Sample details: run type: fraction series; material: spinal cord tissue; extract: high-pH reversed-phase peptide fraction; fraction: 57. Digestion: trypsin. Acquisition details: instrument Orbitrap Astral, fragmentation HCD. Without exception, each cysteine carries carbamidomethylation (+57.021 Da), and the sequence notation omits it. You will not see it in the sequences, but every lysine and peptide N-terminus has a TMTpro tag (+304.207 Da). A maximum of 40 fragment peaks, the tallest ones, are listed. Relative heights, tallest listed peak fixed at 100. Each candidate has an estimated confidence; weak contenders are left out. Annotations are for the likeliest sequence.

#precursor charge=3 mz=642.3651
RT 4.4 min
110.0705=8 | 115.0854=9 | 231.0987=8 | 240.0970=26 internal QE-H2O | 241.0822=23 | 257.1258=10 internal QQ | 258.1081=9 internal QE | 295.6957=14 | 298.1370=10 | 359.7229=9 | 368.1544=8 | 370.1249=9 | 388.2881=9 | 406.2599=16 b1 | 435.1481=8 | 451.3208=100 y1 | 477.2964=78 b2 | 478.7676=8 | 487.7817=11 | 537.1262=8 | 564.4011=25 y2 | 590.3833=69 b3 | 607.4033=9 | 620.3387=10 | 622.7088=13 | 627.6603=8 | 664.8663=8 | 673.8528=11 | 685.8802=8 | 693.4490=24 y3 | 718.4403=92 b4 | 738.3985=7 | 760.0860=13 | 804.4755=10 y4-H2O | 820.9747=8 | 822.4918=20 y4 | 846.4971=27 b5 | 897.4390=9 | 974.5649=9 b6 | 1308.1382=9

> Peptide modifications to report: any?
Negative.

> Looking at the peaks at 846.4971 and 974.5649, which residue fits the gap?
Gap 128.0678: glutamine (Q), residue mass 128.0586.

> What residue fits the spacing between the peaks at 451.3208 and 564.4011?
It works out to 113.0803, which fits leucine or isoleucine (L/I) (residue mass 113.0841).

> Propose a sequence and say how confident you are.
TALQQQEEEIK (99%)

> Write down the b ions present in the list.
b1, b2, b3, b4, b5 and b6.

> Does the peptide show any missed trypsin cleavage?
Missed cleavages: none.

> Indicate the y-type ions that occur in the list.
y1, y2, y3 and y4.